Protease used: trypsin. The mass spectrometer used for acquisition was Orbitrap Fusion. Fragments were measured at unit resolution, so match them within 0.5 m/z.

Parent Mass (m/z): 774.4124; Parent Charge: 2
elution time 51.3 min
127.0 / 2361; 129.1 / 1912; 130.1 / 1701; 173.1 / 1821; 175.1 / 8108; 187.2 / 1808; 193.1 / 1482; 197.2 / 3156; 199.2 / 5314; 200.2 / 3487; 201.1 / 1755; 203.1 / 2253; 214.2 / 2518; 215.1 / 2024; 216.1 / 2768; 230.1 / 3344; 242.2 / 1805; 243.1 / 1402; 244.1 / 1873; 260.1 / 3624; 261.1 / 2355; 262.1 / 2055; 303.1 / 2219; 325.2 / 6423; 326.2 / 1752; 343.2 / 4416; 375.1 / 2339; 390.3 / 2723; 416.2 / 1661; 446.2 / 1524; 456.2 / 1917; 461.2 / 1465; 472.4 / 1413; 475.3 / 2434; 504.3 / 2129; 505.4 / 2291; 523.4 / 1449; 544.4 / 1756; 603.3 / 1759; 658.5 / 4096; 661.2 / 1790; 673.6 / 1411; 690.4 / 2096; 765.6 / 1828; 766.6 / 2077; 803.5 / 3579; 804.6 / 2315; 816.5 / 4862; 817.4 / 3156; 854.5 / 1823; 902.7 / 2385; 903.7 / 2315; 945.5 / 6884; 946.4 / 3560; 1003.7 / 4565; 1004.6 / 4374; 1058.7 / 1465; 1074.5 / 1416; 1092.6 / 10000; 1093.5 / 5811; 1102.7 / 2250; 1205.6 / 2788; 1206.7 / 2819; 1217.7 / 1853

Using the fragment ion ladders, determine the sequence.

From precursor m/z 774.4124 and charge 2+, the neutral mass comes to 1546.810 Da.

Beginning at water plus a proton (19.018), read the y ions from the C-terminus:
y1 175.1: +156.1 = R
y2 303.1: +128.0 = K/Q
y3 416.2: +113.1 = L/I
y4 544.4: +128.2 = K/Q
y5 658.5: +114.1 = N
y7 816.5: +158.0 = maybe A + S, or G + T; order not shown
y8 945.5: +129.0 = E
y9 1092.6: +147.1 = F
y10 1205.6: +113.0 = L/I
Beyond the last y ion, up to the whole peptide (MH+): 342.2 = maybe R + W; order not shown

b ladder from the N-terminus, baseline proton = 1.007:
b2 215.1: +214.1 = maybe D + V, or L/I + T; order not shown
b3 343.2: +128.1 = K/Q
b4 456.2: +113.0 = L/I

These singly charged ions give only part of the sequence: (214.1 Da)(K/Q)LFE(158.0 Da)N(K/Q)L(K/Q)R. I and L are not distinguished.

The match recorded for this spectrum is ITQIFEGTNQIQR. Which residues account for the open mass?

Gap 214.1 -> IT (214.132)
Gap 158.0 -> GT (158.069)
Its calculated mass is 1546.810 Da, and the precursor gives 1546.810.

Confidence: 99%
Assignments: y1 (175.1), y2 (303.1), y3 (416.2), y4 (544.4), y5 (658.5), y7 (816.5), y8 (945.5), y9 (1092.6), y10 (1205.6), b2 (215.1), b3 (343.2), b4 (456.2), y9-H2O (1074.5), b2-H2O (197.2), b3-H2O (325.2), a2 (187.2), b5 or y10++ (603.3), parent-H2O++ (765.6), y7 isotope (817.4), y8 isotope (946.4), y9 isotope (1093.5)